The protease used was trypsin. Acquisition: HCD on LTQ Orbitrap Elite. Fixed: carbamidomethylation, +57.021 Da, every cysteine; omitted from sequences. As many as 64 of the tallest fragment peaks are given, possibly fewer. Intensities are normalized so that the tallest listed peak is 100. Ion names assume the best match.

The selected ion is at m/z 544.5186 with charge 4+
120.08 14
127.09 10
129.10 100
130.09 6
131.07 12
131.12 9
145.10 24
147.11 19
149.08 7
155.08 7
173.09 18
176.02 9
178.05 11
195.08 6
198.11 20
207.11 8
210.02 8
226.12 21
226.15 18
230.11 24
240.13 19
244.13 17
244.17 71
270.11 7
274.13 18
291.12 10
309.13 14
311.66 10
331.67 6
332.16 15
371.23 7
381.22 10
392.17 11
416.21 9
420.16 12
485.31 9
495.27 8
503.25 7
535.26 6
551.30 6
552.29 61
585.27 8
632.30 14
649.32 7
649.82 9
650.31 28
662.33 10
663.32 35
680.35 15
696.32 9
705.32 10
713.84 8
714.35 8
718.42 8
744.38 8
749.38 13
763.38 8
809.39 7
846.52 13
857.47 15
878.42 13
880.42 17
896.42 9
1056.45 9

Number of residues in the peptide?
Residue count: 19.

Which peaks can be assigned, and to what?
{"y1 +K": 147.11, "y2 +P": 244.17, "y3 +H": 381.22, "y4 +N": 495.27, "y5 +G": 552.29, "y6 +Q": 680.35, "y7 +E": 809.39, "y8 +S": 896.42, "y9 +C": 1056.45, "y10++ +L": 585.27, "y11++ +K": 649.32, "y12++ +E": 713.84, "y13++ +V": 763.38, "y15++ +SF": 880.42, "b2 +AT": 173.09, "b4 +DK": 416.21, "b5 +S": 503.25, "b6 +F": 650.31, "b7 +V": 749.38, "b8 +E": 878.42, "y1-H2O": 129.10, "y1-NH3": 130.09, "y2-H2O": 226.15, "y5-NH3": 535.26, "y6-NH3": 663.32, "y6-NH3++": 332.16, "y12-NH3++": 705.32, "b2-H2O": 155.08, "b3-H2O": 270.11, "b6-H2O": 632.30, "b10-H2O++": 551.30, "a2": 145.10, "internal DK": 244.13, "internal GNH": 309.13, "internal EKL": 371.23, "F immonium": 120.08, "y11++ M+1": 649.82, "y12++ M+1": 714.35}

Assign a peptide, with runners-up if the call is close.
- ATDKSFVEKLCSEQGNHPK: firm, 99%

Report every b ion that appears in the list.
b2, b4, b5, b6, b7 and b8.

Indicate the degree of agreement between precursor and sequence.
The computed m/z is 544.5179; the error is therefore +1.2 ppm.